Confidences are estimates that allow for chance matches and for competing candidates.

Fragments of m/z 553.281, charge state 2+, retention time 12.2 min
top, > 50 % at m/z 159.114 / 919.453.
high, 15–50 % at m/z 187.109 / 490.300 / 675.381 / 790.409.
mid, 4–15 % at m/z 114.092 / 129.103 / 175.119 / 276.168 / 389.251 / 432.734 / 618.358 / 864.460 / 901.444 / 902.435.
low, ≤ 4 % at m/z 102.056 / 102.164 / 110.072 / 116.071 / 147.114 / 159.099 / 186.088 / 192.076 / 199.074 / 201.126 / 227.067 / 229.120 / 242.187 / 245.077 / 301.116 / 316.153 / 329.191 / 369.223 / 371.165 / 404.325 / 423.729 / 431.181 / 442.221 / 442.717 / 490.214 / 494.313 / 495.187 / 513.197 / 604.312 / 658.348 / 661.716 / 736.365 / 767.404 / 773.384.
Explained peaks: 102.056: Imm-E, 159.114: a2, 175.119: y1, 186.088: internal GQ, 187.109: b2, 201.126: internal VE-CO, 227.067: internal ED-H2O, 229.120: internal VE, 245.077: internal ED, 276.168: y2, 301.116: internal DGQ, 316.153: b3, 329.191: y6-H2O++, 389.251: y3, 431.181: b4, 490.300: y4, 618.358: y5, 658.348: y6-NH3, 675.381: y6, 773.384: y7-NH3, 790.409: y7, 901.444: y8-H2O, 902.435: y8-NH3, 919.453: y8
Candidates, best first:
1) SVEDGQTITR (confidence 0.99)
PTMs: none | Chemical formula: C44H76N14O19 | Monoisotopic mass: 1104.5411 Da | Bonds covered: 8 of 9 | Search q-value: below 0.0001 | Stretches of unproven order: S1-V2

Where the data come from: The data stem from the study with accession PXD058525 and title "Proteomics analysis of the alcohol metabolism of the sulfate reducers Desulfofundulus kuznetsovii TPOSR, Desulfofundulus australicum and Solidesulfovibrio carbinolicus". Sample conditions: material: cells; genotype: wild type; treatment: electron donor: methanol; dose: 20 mM; medium: sulfate basal medium with cobalt and vitamin B12; time: mid-exponential phase. Proteins were digested with trypsin. Fragmentation was carried out by HCD, with Orbitrap Exploris 480 as the instrument.